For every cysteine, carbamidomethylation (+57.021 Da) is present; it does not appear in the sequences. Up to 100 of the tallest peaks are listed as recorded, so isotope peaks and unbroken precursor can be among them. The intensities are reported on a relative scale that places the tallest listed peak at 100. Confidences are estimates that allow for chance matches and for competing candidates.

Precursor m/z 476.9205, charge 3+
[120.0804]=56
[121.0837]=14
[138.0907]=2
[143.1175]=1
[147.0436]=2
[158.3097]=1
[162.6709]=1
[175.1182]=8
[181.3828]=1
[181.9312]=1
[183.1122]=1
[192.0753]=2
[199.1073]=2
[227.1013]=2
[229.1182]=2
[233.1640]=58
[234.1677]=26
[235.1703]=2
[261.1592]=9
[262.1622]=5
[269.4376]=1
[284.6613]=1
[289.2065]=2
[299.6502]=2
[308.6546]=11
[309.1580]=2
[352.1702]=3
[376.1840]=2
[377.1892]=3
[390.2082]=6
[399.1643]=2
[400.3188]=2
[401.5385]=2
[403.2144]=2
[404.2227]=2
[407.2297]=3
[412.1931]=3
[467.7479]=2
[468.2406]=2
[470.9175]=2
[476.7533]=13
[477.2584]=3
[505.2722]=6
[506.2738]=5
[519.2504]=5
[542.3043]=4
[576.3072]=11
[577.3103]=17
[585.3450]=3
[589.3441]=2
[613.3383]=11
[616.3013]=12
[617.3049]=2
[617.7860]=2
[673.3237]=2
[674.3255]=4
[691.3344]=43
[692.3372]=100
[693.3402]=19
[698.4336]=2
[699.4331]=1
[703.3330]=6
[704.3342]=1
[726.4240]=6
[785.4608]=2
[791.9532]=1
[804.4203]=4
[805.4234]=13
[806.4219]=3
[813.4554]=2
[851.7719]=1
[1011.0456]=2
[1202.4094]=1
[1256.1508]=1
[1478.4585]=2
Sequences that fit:
* RNLGTAISPESAGR 99%
Molecular formula: C58H101N21O21; Calculated mass: 1427.7481 Da; Error: -5.9 ppm; Bond coverage: 7 of 13; Protein: CCA-adding enzyme (cca, A0A060HNR9); Position in protein: 239-252; Taxon: Nitrososphaera viennensis; Neutral mass: 1427.740 Da; Order taken from the database: R1-T5, S11-G13
Fragment ions:
mz,ion
175.1182,y1
299.6502,y6-H2O++
308.6546,y6++
309.1580,y6++ M+1
352.1702,y7++
390.2082,y4
407.2297,b8++
470.9175,parent-H2O+++
519.2504,y5
542.3043,b5
585.3450,a6
613.3383,b6
616.3013,y6
617.3049,y6 M+1
703.3330,y7
704.3342,y7 M+1
726.4240,b7
785.4608,a8
813.4554,b8

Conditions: The material is from Nitrososphaera viennensis EN76. The sample: strain: EN76; material: membrane protein complex (ammonia monooxygenase band); treatment: DSSO cross-linking; medium: freshwater medium with ammonium chloride and pyruvate, continuous culture; extract: DDM membrane extract, BN-PAGE band 7. The digesting enzyme was trypsin. Peptides were fragmented with HCD and the spectra were recorded on Q Exactive HF.